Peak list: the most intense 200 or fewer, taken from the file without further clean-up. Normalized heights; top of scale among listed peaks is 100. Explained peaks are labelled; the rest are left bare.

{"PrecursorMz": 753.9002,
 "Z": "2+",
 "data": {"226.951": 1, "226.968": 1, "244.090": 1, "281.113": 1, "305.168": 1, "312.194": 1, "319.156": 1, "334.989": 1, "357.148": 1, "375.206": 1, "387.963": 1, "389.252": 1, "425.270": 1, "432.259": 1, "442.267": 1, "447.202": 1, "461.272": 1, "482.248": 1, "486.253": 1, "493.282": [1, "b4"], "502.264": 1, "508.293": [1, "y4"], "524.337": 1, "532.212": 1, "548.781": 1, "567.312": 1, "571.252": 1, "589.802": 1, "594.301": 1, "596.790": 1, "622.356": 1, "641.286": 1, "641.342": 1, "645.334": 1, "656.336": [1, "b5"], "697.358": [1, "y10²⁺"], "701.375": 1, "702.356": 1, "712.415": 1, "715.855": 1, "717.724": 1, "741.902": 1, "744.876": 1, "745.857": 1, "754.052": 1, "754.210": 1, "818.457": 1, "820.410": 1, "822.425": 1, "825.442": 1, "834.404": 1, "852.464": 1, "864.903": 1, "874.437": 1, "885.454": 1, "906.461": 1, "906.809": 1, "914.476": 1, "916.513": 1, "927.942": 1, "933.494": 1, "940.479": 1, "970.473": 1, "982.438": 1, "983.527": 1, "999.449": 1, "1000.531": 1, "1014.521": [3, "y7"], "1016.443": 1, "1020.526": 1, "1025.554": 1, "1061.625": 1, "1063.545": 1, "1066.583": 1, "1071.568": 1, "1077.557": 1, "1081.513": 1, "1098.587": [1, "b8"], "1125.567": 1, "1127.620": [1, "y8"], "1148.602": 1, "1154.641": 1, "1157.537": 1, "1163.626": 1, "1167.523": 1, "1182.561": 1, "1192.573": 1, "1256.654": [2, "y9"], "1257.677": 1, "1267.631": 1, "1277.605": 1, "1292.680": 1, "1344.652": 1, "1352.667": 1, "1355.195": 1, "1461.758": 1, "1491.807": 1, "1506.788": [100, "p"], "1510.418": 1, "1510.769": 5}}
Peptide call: LHELYEK(+86.04)VFSR, probability 35%; none of these, probability 65%

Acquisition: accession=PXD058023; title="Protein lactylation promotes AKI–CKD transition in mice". The sample originates from Mus musculus. Recorded for this sample: material: kidney. The enzyme used for digestion was trypsin. The data come from timsTOF Pro. Fragment m/z values are singly charged equivalents where a charge could be assigned, and as recorded otherwise.